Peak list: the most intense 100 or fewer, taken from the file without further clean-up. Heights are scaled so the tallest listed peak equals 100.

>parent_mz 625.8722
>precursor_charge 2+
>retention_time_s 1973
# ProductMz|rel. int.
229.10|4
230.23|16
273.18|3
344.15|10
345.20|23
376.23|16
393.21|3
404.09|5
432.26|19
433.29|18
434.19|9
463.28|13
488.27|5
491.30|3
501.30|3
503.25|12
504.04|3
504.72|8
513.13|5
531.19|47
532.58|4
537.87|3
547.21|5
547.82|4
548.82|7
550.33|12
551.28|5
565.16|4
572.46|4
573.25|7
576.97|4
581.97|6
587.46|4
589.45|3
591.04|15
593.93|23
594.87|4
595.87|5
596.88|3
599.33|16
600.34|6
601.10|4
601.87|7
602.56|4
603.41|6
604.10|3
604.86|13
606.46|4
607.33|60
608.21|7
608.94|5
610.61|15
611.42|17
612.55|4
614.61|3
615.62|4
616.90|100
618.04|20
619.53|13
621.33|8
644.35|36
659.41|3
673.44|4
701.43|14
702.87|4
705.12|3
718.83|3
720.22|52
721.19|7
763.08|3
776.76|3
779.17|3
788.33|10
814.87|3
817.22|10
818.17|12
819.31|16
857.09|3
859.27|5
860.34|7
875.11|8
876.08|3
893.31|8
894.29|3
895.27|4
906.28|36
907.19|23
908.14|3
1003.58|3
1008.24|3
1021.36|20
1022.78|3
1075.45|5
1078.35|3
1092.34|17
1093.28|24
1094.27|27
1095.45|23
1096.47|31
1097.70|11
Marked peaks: 616.90 precursor-H2O++, 607.33 y4+, 720.22 y5+, 531.19 b3+, 644.35 b4+, 906.28 y7+, 907.19 y7+ 13C, 345.20 b1+, 432.26 b2+, 819.31 y6+, 376.23 y1+, 701.43 b5+, 463.28 y2+, 550.33 y3+, 503.25 a3+, 788.33 b6+, 721.19 y5+ 13C, 608.21 y4+ 13C, 551.28 y3+ 13C
Rank 1: (tmt)-DSVIGSSK(tmt), 0.99
Modified residues: a TMT 6/10/11-plex tag on the N-terminus and a TMT 6/10/11-plex tag on K8
Chemical formula: C48[13C]8H97N11[15N]2O18
Error: +1.2 ppm
Intensity explained: 45%
Bond coverage: 7 of 7
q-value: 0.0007
Protein: Zinc finger protein 644 (Zfp644, E9QA22)
Neutral mass: 1249.730 Da

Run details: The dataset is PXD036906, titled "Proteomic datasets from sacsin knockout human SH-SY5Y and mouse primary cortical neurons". Sample: Mus musculus. Protein cleavage by trypsin. The spectra were recorded with CID fragmentation. Low-resolution MS/MS; allow 0.5 m/z on fragment masses.